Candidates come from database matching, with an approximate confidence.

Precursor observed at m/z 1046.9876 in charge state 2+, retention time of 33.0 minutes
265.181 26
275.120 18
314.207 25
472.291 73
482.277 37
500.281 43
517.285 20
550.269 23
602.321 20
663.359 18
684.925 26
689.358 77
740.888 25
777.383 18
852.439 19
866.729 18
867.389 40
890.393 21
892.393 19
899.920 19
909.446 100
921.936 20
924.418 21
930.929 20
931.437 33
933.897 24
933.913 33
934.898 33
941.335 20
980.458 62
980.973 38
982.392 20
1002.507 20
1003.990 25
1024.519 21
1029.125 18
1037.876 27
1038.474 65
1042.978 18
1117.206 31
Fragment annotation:
602.321,y5
689.358,y6 +S
909.446,y8 +GY
890.393,y14(2+)
933.897,y15(2+) +S
314.207,b3 +LIS
500.281,b4 +W
663.359,b5 +Y
930.929,b15(2+)
980.458,b16(2+) +V
482.277,b4-H2O
921.936,b15-H2O(2+)
472.291,a4
1038.474,prec-NH3(2+)
931.437,b15(2+)+i
Proposed peptide: LISWYDNEYGYSNRVVD [near certain, 98%]
PTMs: none; Molecular formula: C95H133N23O31; Intensity explained: 52%; Bonds covered: 9 of 16; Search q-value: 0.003; Precursor neutral mass: 2091.961 Da

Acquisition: The sample derives from Mus musculus. Recorded for this sample: material: muscle; extract: endogenous peptide extract. Protease treatment was omitted before the peptides were measured. The measurements were made on timsTOF HT.